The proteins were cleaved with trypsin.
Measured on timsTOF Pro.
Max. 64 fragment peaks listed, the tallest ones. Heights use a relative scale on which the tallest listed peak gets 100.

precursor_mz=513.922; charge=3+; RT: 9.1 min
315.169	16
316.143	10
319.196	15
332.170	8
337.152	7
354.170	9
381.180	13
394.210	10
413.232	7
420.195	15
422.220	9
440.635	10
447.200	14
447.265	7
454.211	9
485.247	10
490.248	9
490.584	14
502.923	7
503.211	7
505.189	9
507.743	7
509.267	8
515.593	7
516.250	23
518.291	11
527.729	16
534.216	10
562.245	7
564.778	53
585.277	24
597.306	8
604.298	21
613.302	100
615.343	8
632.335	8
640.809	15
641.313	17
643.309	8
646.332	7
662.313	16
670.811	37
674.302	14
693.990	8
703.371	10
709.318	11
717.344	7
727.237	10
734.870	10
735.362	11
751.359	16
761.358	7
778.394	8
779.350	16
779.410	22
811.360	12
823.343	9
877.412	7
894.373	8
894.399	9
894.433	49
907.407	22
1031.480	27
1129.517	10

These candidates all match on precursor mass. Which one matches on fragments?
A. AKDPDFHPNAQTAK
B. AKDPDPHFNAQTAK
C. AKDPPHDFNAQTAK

C, sequence AKDPPHDFNAQTAK.

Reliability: almost certain
Marked peaks: 319.196 = y3; 447.265 = y4; 518.291 = y5; 632.335 = y6; 779.410 = y7; 894.433 = y8; 1031.480 = y9; 516.250 = y9(2+); 564.778 = y10(2+); 613.302 = y11(2+); 670.811 = y12(2+); 734.870 = y13(2+); 490.248 = y13(3+); 315.169 = b3; 509.267 = b5; 646.332 = b6; 761.358 = b7; 381.180 = b7(2+); 877.412 = y8-NH3; 507.743 = y9-NH3(2+); 604.298 = y11-H2O(2+); 662.313 = y12-NH3(2+); 394.210 = b4-H2O; 332.170 = internal PPH; 447.200 = internal DPPH; 490.584 = y13(3+) 13C